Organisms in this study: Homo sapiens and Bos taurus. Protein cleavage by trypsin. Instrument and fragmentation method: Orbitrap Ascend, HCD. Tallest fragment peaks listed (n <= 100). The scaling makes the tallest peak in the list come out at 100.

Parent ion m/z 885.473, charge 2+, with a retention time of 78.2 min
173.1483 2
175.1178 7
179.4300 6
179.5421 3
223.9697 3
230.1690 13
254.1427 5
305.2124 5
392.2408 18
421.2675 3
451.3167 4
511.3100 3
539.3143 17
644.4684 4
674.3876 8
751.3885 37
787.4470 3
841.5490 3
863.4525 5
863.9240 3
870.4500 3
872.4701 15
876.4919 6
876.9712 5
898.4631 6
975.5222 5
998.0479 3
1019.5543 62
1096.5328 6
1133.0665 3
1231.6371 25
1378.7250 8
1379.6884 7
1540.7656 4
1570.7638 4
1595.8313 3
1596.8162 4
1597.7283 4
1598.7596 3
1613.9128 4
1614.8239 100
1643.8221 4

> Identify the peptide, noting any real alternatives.
[+304.2071]-SFPDFPTPGVVFR
Posterior probability: 99%

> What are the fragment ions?
y1 (175.1178), y6 (674.3876), y9 (1019.5543), y11 (1231.6371), y12 (1378.7250), b1 (392.2408), b2 (539.3143), b4 (751.3885), b5 (898.4631), b12 (1595.8313), a2 (511.3100), precursor-H2O²⁺ (876.4919), precursor-NH3²⁺ (876.9712), whole tag (305.2124)

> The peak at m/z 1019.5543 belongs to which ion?
That peak, m/z 1019.5543, is y9: the last 9 residues (FPTPGVVFR), charge 1+.